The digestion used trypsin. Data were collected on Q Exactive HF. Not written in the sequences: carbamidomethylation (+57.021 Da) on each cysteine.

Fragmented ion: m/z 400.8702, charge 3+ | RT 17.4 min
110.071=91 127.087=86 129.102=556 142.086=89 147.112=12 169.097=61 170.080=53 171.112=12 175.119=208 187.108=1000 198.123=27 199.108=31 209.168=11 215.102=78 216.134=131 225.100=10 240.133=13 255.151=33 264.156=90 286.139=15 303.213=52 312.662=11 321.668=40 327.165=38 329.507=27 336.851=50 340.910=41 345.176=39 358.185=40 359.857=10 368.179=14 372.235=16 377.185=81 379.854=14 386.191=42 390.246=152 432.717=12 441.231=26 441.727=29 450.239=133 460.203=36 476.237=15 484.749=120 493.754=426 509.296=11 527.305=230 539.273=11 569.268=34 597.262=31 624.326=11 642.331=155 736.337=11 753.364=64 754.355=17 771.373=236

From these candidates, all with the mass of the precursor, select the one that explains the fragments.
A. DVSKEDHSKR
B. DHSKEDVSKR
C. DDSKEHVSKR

(A)
Match counts for b and y ions: 12 for A, 4 for B and 3 for C.

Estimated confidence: confident, 99%
Labelled peaks:
| m/z | ion |
|---|---|
| 175.119 | y1 |
| 303.213 | y2 |
| 390.246 | y3 |
| 527.305 | y4 |
| 264.156 | y4++ |
| 642.331 | y5 |
| 321.668 | y5++ |
| 771.373 | y6 |
| 386.191 | y6++ |
| 450.239 | y7++ |
| 493.754 | y8++ |
| 329.507 | y8+++ |
| 215.102 | b2 |
| 372.235 | y3-H2O |
| 509.296 | y4-H2O |
| 255.151 | y4-H2O++ |
| 624.326 | y5-H2O |
| 312.662 | y5-H2O++ |
| 753.364 | y6-H2O |
| 377.185 | y6-H2O++ |
| 441.231 | y7-H2O++ |
| 441.727 | y7-NH3++ |
| 484.749 | y8-H2O++ |
| 187.108 | a2 |
| 198.123 | internal-SK-H2O |
| 216.134 | internal-SK |
| 225.100 | internal-HS |
| 327.165 | internal-SKE-H2O |
| 345.176 | internal-SKE |
| 460.203 | internal-SKED |
| 110.071 | immonium H |